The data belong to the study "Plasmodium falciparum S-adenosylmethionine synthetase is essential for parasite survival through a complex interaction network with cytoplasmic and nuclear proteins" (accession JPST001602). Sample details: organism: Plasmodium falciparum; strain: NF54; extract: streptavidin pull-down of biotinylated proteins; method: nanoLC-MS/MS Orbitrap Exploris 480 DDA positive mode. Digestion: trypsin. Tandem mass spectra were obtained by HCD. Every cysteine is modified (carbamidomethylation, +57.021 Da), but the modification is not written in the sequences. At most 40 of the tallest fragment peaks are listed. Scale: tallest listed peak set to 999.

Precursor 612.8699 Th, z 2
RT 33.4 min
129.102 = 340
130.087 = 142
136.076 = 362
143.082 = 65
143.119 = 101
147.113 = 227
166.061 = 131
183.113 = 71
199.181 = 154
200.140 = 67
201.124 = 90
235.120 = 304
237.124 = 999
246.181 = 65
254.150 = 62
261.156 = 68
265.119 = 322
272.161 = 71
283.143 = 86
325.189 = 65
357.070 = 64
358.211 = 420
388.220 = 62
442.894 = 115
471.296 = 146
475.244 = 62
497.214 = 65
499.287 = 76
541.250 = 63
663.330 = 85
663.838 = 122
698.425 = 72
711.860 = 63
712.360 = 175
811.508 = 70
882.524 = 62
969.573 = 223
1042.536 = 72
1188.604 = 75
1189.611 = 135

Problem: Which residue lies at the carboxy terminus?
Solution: Residue: lysine (K).

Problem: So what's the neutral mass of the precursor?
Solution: Mass (neutral) 1223.725 Da, computed as (m/z − 1.00728) × 2.

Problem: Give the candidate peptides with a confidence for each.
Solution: AAISALNILPNK
How sure: near certain, 99%

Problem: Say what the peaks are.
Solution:
y3	358.211
y1-H2O	129.102
y1	147.113
y9	969.573
y4	471.296
y1-NH3	130.087
y6	698.425
internal AIS	272.161
y7	811.508
y2	261.156
b4-H2O	325.189
b2	143.082
internal AIS-H2O	254.150